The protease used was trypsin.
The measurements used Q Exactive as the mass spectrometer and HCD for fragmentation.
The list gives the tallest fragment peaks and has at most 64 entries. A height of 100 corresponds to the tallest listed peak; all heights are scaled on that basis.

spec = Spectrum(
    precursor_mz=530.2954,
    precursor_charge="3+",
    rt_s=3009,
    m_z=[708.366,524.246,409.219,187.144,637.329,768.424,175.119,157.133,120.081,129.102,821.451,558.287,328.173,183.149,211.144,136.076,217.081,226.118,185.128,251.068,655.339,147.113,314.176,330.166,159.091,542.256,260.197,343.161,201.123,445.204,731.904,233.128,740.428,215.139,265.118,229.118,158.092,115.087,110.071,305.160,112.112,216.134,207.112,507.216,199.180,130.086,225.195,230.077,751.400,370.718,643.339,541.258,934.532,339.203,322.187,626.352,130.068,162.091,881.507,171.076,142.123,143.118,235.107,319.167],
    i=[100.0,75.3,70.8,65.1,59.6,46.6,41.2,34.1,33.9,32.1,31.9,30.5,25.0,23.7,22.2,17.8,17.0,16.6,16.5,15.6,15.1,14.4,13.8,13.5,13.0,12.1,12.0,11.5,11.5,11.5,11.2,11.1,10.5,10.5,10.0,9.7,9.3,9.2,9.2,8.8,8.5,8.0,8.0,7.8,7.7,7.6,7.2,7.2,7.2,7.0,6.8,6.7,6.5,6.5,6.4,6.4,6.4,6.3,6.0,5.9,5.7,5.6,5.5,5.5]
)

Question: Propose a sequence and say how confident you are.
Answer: SKNDLPLIAIDSFR
Probability correct: 0.98

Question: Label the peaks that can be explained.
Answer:
m/z 120.081: immonium F
m/z 157.133: IA-CO internal
m/z 158.092: y1-NH3
m/z 175.119: y1
m/z 183.149: LP-CO internal
m/z 185.128: IA internal
m/z 201.123: DL-CO internal
m/z 207.112: SF-CO internal
m/z 211.144: LP internal
m/z 216.134: b2
m/z 229.118: DL internal
m/z 230.077: ND internal
m/z 235.107: SF internal
m/z 305.160: y2-NH3
m/z 319.167: y5 2+
m/z 322.187: y2
m/z 328.173: b6 2+
m/z 343.161: NDL internal
m/z 409.219: y3
m/z 445.204: b4
m/z 507.216: y4-NH3
m/z 524.246: y4
m/z 541.258: b5-NH3
m/z 558.287: b5
m/z 637.329: y5
m/z 655.339: b6
m/z 708.366: y6
m/z 740.428: a7
m/z 751.400: b7-NH3
m/z 768.424: b7
m/z 821.451: y7
m/z 881.507: b8
m/z 934.532: y8

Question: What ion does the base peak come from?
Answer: Peak at m/z 708.366, assigned y6: the last 6 residues (AIDSFR), charge 1+.

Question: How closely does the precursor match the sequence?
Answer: Using the theoretical m/z of 530.2946, one obtains an error of +1.5 ppm.

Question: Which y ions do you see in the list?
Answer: y1, y2, y3, y4, y5, y6, y7 and y8.